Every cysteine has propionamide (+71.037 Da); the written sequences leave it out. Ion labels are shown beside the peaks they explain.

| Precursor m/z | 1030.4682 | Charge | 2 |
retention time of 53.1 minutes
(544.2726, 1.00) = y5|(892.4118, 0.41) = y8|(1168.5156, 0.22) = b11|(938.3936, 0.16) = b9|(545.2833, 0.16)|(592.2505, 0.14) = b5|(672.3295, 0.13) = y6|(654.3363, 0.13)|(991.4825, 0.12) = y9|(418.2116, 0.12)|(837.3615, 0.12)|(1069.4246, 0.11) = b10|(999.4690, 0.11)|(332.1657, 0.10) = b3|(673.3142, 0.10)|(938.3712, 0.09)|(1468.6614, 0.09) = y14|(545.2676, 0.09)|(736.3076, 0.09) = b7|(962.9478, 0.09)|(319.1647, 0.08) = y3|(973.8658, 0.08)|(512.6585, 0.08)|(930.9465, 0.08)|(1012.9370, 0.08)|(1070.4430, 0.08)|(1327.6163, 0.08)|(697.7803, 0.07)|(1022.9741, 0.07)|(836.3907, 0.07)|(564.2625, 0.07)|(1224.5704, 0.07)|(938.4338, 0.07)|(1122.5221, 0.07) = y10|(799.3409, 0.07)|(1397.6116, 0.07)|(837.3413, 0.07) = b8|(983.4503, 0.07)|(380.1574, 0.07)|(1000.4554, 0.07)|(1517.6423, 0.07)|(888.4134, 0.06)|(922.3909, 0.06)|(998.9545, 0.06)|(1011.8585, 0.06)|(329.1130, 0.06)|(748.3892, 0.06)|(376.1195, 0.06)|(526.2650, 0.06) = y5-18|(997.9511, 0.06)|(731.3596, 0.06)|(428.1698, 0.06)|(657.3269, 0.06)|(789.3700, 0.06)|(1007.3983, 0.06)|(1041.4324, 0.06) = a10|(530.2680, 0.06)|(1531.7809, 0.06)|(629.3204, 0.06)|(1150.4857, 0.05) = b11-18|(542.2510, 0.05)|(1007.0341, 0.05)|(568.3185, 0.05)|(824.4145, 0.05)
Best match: ALM(+15.99)MESGTTMVGYQPQGDK
Confidence: 0.75
Alternatives: ALMM(+15.99)ESGTTMVGYQPQGDK (0.20)
Species: Homo sapiens

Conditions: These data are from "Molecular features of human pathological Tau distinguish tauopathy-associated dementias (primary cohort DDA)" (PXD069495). The sample derives from Homo sapiens. Experimental condition: material: cerebral cortex; clinical group: Alzheimer disease; extract: sarkosyl-insoluble fraction. The peptides come from proteins digested with trypsin. Recorded on timsTOF Pro.